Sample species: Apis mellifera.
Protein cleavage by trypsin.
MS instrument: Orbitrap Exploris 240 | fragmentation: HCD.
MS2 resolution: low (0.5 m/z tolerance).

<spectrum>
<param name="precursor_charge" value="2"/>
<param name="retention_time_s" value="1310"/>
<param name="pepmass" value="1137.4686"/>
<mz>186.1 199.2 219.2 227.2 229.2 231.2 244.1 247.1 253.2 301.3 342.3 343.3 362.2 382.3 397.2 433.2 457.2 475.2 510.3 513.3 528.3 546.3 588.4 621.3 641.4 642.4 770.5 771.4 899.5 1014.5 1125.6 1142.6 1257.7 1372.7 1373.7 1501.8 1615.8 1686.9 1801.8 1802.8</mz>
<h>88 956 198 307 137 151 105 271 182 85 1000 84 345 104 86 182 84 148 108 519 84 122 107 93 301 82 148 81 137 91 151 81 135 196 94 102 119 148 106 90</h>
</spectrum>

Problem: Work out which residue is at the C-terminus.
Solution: Leucine or isoleucine, L/I.

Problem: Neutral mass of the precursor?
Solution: 2272.923 Da. Working: subtract the proton mass 1.00728 from the m/z, then multiply by 2.

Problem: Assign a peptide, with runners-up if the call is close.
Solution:
#1 IIDMDANEDDQDEEKHDEL (98%)

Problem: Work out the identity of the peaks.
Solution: a2 at 199.2 | b2 at 227.2 | b3 at 342.3 | y4 at 513.3 | b5 at 588.4 | y5 at 641.4 | y5 isotope at 642.4 | y6 at 770.5 | y6 isotope at 771.4 | y7 at 899.5 | y8 at 1014.5 | y9-17 at 1125.6 | y9 at 1142.6 | y10 at 1257.7 | y11 at 1372.7 | y11 isotope at 1373.7 | y12 at 1501.8 | y13 at 1615.8 | y14 at 1686.9 | y15 at 1801.8 | y15 isotope at 1802.8

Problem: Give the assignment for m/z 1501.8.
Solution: That peak, m/z 1501.8, is y12: the last 12 residues (EDDQDEEKHDEL), charge 1+.